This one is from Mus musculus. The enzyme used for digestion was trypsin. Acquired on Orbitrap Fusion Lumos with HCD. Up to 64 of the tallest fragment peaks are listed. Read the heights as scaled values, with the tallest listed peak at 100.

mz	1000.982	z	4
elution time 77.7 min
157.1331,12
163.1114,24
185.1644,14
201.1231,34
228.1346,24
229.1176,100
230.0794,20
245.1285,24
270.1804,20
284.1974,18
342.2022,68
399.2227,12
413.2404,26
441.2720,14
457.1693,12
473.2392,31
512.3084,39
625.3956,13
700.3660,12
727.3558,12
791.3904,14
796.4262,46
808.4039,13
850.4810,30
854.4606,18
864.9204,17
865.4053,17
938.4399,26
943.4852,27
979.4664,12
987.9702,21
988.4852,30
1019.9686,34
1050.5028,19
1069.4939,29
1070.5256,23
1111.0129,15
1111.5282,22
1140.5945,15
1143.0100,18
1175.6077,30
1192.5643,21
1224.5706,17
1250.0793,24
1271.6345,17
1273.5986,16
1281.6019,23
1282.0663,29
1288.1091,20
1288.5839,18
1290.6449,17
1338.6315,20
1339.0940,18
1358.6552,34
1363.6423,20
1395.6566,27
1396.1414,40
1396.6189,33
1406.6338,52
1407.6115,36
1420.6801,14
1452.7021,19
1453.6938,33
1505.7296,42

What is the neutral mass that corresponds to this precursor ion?
It is 3999.899 Da, since (m/z − 1.00728) × 4 gives that value.

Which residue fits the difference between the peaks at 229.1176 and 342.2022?
They sit 113.0846 apart, and that matches leucine or isoleucine (L/I) (residue mass 113.0841).

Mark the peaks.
{"y8+": 850.4810, "y11+": 1175.6077, "y12+": 1290.6449, "y13+": 1453.6938, "y13++": 727.3558, "y14++": 791.3904, "y15++": 864.9204, "y16++": 938.4399, "y17++": 1019.9686, "y18++": 1069.4939, "y19++": 1143.0100, "y20++": 1224.5706, "y23++": 1395.6566, "b2+": 229.1176, "b3+": 342.2022, "b4+": 441.2720, "b5+": 512.3084, "b6+": 625.3956, "b8+": 854.4606, "y12-NH3+": 1273.5986, "y17-CH4SO++": 987.9702, "a2+": 201.1231, "internal-IVA": 284.1974, "internal-EIVA": 413.2404, "internal-DPFI": 473.2392, "internal-PFIDLN": 700.3660}

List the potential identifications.
VEIVAINDPFIDLNYM[Oxidation]VYM[Oxidation]FQYDSTHGKFNGTVK [99%]

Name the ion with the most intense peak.
The ion b2+ accounts for m/z 229.1176: the first 2 residues (VE), charge 1+.

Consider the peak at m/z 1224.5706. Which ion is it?
The ion y20++ gives the peak at m/z 1224.5706; it corresponds to the last 20 residues (YMVYMFQYDSTHGKFNGTVK), charge 2+.